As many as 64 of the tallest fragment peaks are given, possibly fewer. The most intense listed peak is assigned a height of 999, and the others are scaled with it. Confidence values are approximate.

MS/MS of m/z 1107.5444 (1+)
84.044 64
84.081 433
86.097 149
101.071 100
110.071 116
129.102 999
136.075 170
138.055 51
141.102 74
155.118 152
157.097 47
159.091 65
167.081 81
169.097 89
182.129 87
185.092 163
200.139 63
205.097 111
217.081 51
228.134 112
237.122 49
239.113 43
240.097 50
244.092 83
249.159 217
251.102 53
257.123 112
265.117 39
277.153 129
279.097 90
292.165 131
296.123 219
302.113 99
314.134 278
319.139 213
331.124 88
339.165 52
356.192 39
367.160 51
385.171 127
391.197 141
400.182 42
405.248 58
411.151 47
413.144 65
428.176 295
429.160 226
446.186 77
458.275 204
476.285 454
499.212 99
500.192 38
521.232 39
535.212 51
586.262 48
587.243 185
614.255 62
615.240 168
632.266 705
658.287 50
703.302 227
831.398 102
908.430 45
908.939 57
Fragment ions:
m/z 205.10: y1 +W
m/z 319.14: y2 +N
m/z 535.21: y4 +SE
m/z 632.27: y5 +P
m/z 703.30: y6 +A
m/z 831.40: y7 +K
m/z 277.15: b2 +IY
m/z 405.25: b3 +K
m/z 476.29: b4 +A
m/z 614.26: y5-H2O
m/z 615.24: y5-NH3
m/z 458.28: b4-H2O
m/z 249.16: a2
m/z 296.12: internal PSE-H2O
m/z 314.13: internal PSE
m/z 331.12: internal SEN
m/z 385.17: internal APSE
m/z 428.18: internal PSEN
m/z 84.04: imm E-H2O
m/z 84.08: imm K-NH3
m/z 86.10: imm L/I
m/z 136.08: imm Y
m/z 159.09: imm W
Hits:
1. IYKAPSENW, secure, 99%
Precursor mass error: -2.3 ppm
Cleavages seen: 6 of 8
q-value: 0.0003
Protein match: DNA (cytosine-5)-methyltransferase 1 (DNMT1, P26358)

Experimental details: Organism of origin: Homo sapiens. The samples were not digested with a protease. Instrument of acquisition: Q Exactive.